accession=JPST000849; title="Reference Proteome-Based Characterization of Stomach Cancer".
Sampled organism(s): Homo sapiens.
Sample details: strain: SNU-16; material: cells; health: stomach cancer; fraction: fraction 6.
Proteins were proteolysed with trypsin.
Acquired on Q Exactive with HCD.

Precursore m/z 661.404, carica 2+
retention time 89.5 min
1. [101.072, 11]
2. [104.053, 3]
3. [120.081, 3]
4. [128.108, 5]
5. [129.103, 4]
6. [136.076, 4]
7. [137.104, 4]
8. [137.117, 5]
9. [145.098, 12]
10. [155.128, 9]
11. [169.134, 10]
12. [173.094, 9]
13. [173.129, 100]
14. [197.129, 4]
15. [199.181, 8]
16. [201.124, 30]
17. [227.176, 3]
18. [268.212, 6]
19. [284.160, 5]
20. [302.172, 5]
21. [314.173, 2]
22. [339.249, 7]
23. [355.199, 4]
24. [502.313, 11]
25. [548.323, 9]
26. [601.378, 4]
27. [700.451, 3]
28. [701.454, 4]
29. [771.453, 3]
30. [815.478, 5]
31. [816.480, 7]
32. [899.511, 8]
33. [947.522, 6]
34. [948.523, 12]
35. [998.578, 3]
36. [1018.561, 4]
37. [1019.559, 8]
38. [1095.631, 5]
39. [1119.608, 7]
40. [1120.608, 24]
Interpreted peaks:
| m/z | ion |
|---|---|
| 155.128 | y1 |
| 268.212 | y2 |
| 771.453 | y6 |
| 899.511 | y7 |
| 998.578 | y8 |
| 1095.631 | y9 |
| 548.323 | y9++ |
| 227.176 | b2 |
| 137.117 | y1-H2O |
| 199.181 | a2 |
| 101.072 | Imm-Q |
| 120.081 | Imm-F |
Matches:
1. LLPVQENFLLK[Label:13C(6)15N(2)] (very high)
Modified residues: a heavy SILAC label on K11 | Theoretical neutral mass: 1320.7897 Da | Bond coverage: 6 of 10 | Precursor neutral mass: 1320.793 Da | Residues the ladder does not order: E6-L9